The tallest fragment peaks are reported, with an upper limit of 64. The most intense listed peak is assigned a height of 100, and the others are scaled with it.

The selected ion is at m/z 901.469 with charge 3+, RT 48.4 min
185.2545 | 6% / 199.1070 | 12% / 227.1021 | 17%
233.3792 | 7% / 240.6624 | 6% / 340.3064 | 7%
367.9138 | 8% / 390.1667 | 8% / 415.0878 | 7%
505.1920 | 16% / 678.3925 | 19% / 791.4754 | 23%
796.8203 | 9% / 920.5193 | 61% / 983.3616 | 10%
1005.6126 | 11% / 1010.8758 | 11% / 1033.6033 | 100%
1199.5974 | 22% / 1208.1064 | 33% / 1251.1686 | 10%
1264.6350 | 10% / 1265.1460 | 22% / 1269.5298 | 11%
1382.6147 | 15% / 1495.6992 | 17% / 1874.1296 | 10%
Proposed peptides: {"KGPAPLNLEIPEYDFSEDGTKLIVG": "probable, 90%"}
Modified residues: none; Intensity explained: 66%; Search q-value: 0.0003; Source protein: Cytochrome b-c1 complex subunit Rieske, mitochondrial (CTHT_0036520, G0S7E0); Taxon: Chaetomium thermophilum; Measured neutral mass: 2701.385 Da; Stretches of unproven order: K1-N7, P11-L22, I23-G25
Fragment annotation: 199.1070 = internal PE-CO, 227.1021 = internal PE, 390.1667 = internal PEY, 505.1920 = internal PEYD, 678.3925 = b7, 791.4754 = b8, 920.5193 = b9, 1005.6126 = a10, 1033.6033 = b10, 1199.5974 = b22-NH3 2+, 1208.1064 = b22 2+

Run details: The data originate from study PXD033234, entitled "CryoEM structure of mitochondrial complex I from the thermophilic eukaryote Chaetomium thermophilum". Origin (species): Thermochaetoides thermophila. Peptides were produced with trypsin as the protease. MS instrument: Orbitrap Fusion Lumos | fragmentation: HCD.